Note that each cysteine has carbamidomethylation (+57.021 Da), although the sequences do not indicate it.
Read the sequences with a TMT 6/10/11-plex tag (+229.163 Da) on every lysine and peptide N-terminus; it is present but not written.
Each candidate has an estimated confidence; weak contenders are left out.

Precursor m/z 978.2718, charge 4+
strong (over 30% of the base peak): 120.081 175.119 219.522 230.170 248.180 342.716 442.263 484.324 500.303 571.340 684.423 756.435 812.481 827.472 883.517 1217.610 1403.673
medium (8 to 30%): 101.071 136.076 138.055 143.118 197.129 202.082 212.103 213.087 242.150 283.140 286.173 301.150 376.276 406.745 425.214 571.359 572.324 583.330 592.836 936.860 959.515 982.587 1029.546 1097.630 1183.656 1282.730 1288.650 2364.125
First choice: AQAALQAVNSVQSGNLALAASAAAVDAGMAMAGQSPVLR
Probability correct: 90%
Alternative assignments: none close
Chemical formula: C162[13C]4H282N49[15N]O54S2
Matched intensity: 61%
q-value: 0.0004
Protein: Polypyrimidine tract-binding protein 1 (PTBP1, P26599)
Protein positions: 147-185
Precursor neutral mass: 3909.058 Da
Fragment assignments: Imm-Q (101.071) | y1 (175.119) | int PV (197.129) | int NS (202.082) | intact tag (230.170) | int LQ (242.150) | int VNS-H2O (283.140) | int VNS (301.150) | y4 (484.324) | b3 (500.303) | b4 (571.340) | y5 (571.359) | b5 (684.423) | y7 (756.435) | b6 (812.481) | y8 (827.472) | b7 (883.517) | b8 (982.587) | y10 (1029.546) | b10 (1183.656) | y12 (1217.610) | b11 (1282.730) | y13 (1288.650) | y14 (1403.673)

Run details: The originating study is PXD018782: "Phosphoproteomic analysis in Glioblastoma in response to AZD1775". Organism: Homo sapiens. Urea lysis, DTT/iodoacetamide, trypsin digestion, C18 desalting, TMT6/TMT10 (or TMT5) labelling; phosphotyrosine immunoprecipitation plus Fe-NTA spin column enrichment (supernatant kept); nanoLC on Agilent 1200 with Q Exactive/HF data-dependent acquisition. Enzyme: trypsin. Method used for fragmentation: HCD.